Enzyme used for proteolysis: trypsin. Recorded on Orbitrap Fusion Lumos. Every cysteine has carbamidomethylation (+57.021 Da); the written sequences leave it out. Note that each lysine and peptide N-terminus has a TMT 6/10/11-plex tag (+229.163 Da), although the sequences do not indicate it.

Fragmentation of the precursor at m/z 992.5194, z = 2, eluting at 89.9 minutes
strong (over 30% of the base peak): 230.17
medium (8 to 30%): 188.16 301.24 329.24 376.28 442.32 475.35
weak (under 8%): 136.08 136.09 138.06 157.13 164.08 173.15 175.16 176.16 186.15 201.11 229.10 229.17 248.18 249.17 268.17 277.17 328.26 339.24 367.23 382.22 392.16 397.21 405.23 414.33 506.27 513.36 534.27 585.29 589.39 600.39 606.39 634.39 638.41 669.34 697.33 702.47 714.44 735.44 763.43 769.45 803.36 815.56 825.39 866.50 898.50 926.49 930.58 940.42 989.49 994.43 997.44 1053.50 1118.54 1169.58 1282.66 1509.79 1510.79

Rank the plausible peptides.
VLASNCDEPMYVK
Confidence: 0.99

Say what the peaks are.
immonium Y = 136.08, tag ion = 230.17, a1 = 301.24, b1 = 329.24, y1 = 376.28, int(PMY) = 392.16, a2 = 414.33, b2 = 442.32, y2 = 475.35, b3 = 513.36, b4 = 600.39, y3 = 638.41, b5 = 714.44, y4 = 769.45, y5 = 866.50, b7 = 989.49, b8 = 1118.54

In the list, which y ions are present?
y1, y2, y3, y4 and y5.